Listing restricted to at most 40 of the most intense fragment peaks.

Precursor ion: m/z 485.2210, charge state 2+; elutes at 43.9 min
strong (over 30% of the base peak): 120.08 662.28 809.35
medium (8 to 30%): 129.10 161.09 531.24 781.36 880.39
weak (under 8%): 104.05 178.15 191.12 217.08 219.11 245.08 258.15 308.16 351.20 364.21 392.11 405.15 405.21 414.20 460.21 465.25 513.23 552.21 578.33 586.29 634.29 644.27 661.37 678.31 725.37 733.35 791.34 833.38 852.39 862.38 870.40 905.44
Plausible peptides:
1. KESDAMFAA	confident, 99%
Mods: none
Chemical formula: C41H64N10O15S
Intensity explained: 83%
Bonds covered: 6 of 8
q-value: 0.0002
From protein: Hepatocyte growth factor-regulated tyrosine kinase substrate (HGS, O14964)
Precursor neutral mass: 968.427 Da
Order not shown by the fragments: K1-E2, S3-D4
Matched peaks:
| m/z | ion |
|---|---|
| 104.05 | immonium M |
| 120.08 | immonium F |
| 161.09 | y2 |
| 191.12 | internal-FA-CO |
| 217.08 | internal-ES |
| 219.11 | internal-FA |
| 258.15 | b2 |
| 308.16 | y3 |
| 405.15 | internal-SDAM |
| 460.21 | b4 |
| 513.23 | b5-H2O |
| 531.24 | b5 |
| 634.29 | a6 |
| 644.27 | b6-H2O |
| 662.28 | b6 |
| 781.36 | a7 |
| 791.34 | b7-H2O |
| 809.35 | b7 |
| 852.39 | a8 |
| 862.38 | b8-H2O |
| 880.39 | b8 |

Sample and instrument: The analysed material came from Homo sapiens. Conditions of this sample: strain: HCT116; material: colon cancer cells. The peptides were analyzed without enzymatic digestion. Mass spectrometer: Orbitrap Fusion Lumos.